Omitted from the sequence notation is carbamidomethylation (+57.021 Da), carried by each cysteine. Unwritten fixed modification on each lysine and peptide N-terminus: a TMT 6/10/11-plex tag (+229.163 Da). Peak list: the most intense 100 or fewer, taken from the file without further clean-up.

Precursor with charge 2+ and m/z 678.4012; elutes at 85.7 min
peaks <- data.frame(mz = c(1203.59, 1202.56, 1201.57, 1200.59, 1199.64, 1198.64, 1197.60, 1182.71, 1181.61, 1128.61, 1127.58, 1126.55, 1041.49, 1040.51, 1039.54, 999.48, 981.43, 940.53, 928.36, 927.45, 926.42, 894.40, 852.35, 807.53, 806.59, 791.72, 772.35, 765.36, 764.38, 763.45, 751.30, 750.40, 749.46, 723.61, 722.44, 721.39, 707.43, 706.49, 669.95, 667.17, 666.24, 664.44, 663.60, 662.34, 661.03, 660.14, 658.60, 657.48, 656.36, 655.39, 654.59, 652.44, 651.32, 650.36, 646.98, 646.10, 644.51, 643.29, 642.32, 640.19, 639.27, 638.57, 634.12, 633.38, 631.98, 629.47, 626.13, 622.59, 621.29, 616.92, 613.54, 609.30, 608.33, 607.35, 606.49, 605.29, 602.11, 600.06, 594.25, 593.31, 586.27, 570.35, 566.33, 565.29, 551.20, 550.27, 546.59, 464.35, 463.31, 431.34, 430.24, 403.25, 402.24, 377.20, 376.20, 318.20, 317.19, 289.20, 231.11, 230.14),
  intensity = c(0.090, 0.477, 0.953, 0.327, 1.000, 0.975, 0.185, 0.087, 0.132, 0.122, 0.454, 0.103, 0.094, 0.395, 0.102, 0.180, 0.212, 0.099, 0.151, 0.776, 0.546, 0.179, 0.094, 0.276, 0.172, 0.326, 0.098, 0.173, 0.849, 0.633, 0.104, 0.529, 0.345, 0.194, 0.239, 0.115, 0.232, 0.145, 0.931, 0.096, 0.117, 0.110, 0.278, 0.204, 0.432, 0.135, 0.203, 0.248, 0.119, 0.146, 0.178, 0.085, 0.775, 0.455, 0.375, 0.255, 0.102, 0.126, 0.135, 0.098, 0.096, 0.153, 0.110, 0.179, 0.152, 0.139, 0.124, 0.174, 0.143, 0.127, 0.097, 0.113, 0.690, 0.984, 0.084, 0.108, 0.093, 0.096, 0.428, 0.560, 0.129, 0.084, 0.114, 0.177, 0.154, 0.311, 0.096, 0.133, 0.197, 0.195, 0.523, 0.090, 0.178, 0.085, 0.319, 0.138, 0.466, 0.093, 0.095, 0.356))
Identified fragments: 289.20 -> a(1), 317.19 -> b(1), 376.20 -> y(1), 377.20 -> y(1) M+1, 402.24 -> a(2), 430.24 -> b(2), 431.34 -> b(2) M+1, 463.31 -> y(2), 550.27 -> y(3), 565.29 -> a(3), 593.31 -> b(3), 607.35 -> y(4), 650.36 -> b(4), 706.49 -> y(5), 749.46 -> b(5), 763.45 -> y(6), 926.42 -> y(7), 1039.54 -> y(8)
Suggested sequence: SLYGVGSSK, confident
Molecular formula: C55[13C]8H104N12[15N]2O18; Intensity explained: 24%; Cleavages seen: 8 of 8; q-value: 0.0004; Measured neutral mass: 1354.788 Da

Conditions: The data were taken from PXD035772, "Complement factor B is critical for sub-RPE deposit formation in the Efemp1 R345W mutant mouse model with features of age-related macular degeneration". The sample originates from Mus musculus. Protease used: trypsin. Instrument: Orbitrap Fusion Lumos, CID. Expect fragment mass errors of up to 0.5 m/z.